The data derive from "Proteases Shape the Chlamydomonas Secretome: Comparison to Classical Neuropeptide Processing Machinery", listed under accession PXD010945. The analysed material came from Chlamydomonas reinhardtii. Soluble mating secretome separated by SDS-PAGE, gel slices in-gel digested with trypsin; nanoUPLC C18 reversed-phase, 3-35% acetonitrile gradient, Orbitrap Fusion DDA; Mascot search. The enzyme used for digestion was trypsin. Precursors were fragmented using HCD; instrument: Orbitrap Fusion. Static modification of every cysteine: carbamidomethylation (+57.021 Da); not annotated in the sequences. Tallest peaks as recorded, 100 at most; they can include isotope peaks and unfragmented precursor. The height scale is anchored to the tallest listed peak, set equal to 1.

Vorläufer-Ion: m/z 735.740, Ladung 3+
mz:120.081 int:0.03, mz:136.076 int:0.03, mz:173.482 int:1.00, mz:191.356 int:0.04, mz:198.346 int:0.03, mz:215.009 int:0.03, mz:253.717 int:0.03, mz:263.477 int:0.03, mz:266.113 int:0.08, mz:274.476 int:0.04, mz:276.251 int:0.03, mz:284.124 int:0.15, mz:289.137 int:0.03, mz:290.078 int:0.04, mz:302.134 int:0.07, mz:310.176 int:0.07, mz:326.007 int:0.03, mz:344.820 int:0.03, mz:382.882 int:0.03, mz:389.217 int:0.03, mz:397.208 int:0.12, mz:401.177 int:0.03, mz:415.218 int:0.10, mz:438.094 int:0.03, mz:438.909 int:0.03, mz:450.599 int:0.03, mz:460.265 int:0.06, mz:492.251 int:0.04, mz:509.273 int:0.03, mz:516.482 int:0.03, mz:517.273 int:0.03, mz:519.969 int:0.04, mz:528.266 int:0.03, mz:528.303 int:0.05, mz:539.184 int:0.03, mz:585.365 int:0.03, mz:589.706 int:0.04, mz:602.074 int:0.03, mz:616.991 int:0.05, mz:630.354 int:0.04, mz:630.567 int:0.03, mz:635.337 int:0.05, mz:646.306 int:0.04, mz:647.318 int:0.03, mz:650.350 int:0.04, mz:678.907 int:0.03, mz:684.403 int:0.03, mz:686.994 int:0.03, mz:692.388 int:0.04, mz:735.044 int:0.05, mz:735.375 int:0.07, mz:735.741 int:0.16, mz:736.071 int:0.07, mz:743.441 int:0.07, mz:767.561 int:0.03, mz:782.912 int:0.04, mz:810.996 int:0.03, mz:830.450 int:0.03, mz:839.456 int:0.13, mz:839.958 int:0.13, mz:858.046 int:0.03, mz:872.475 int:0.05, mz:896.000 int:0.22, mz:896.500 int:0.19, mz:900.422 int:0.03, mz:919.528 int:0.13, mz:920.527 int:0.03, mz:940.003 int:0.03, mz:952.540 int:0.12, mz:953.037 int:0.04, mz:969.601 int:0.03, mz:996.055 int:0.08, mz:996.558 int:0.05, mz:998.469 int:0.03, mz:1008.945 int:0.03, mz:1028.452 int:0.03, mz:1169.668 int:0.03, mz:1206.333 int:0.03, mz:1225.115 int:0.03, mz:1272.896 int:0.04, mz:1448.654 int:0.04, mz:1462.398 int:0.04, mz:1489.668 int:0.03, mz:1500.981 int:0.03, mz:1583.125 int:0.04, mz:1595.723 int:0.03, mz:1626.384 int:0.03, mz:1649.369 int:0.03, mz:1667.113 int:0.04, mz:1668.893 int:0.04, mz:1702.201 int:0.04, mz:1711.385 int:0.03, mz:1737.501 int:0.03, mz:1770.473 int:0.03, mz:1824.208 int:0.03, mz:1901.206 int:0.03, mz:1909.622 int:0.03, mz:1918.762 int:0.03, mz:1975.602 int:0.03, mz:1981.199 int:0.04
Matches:
1) [Acetyl]-ATSLLLNSGHHIPSVGLGVYK	0.90
Modifications: acetylation on the N-terminus
Chemical formula: C100H161N27O29
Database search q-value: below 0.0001
Protein: NADP-dependent oxidoreductase domain-containing protein (CHLRE_16g692800v5, A8JBH9)
Protein's organism: Chlamydomonas reinhardtii
Stretches of unproven order: A1-T2, N7-H10, H11-I12, P13-V19, Y20-K21
Assigned peaks: immonium Y = 136.076, b3-H2O = 284.124, b3 = 302.134, y2 = 310.176, b4-H2O = 397.208, b4 = 415.218, y9²⁺ = 460.265, b5 = 528.303, b12-NH3²⁺ = 635.337, parent³⁺ = 735.741, parent³⁺ iso1 = 736.071, y15²⁺ = 782.912, y16-H2O²⁺ = 830.450, y16²⁺ = 839.456, y16²⁺ iso1 = 839.958, y17²⁺ = 896.000, y17²⁺ iso1 = 896.500, y9 = 919.528, y9 iso1 = 920.527, b19-NH3²⁺ = 940.003, y18²⁺ = 952.540, y18²⁺ iso1 = 953.037, y19²⁺ = 996.055, y19²⁺ iso1 = 996.558, y11 = 1169.668